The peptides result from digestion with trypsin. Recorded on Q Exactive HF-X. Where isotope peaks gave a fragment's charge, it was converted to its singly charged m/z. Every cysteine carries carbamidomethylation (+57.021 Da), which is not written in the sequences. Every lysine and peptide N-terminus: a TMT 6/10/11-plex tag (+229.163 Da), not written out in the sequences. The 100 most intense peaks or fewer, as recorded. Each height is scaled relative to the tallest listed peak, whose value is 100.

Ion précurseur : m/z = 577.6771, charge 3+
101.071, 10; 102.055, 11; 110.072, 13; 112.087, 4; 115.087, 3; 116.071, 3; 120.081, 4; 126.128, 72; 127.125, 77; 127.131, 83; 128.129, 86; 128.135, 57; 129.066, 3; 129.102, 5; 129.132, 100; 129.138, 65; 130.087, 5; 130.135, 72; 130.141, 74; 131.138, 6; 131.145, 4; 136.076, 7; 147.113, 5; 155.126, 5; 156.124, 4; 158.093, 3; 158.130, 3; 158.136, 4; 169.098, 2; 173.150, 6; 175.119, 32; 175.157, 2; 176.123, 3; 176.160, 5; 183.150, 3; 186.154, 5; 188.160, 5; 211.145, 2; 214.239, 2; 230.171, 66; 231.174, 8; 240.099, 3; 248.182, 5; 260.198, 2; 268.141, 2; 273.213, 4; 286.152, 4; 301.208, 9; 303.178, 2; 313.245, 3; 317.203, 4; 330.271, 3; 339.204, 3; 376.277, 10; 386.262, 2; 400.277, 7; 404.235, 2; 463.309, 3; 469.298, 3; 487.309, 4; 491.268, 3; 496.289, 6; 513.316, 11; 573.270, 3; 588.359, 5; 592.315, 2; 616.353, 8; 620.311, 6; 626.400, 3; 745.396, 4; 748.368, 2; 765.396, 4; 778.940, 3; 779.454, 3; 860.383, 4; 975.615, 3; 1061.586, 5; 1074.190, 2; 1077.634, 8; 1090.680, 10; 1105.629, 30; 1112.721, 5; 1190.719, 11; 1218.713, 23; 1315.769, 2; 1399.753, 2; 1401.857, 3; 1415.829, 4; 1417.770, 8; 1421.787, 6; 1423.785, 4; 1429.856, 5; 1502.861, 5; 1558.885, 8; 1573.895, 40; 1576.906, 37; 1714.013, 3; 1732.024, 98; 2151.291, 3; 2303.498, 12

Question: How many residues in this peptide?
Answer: The peptide is 11 residues long.

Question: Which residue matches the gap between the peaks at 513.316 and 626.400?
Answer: Measured gap 113.084 versus residue mass 113.084: a match to leucine or isoleucine (L/I).

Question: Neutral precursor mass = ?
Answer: 1730.009 Da, from (m/z − 1.00728) × 3.

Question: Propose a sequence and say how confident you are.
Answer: SSSEQKLPLQR 0.99

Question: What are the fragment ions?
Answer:
| m/z | ion |
|---|---|
| 129.13 | reporter |
| 128.13 | reporter |
| 127.13 | reporter |
| 127.13 | reporter |
| 130.14 | reporter |
| 126.13 | reporter |
| 130.14 | reporter |
| 230.17 | intact tag |
| 129.14 | reporter |
| 128.14 | reporter |
| 175.12 | y1 |
| 1105.63 | b6 |
| 1218.71 | b7 |
| 1190.72 | a7 |
| 513.32 | y4 |
| 102.06 | imm(E) |
| 101.07 | imm(Q) |
| 231.17 | intact tag+i |
| 1077.63 | a6 |
| 620.31 | b4 |
| 131.14 | reporter |
| 496.29 | y4-NH3 |
| 112.09 | imm(R-NH3) |
| 131.15 | reporter |
| 286.15 | y2-NH3 |
| 317.20 | b1 |
| 626.40 | y5 |
| 158.09 | y1-NH3 |
| 491.27 | b3 |
| 176.12 | y1+i |
| 404.24 | b2 |
| 303.18 | y2 |
| 748.37 | b5 |
| 592.32 | a4 |
| 1315.77 | b8 |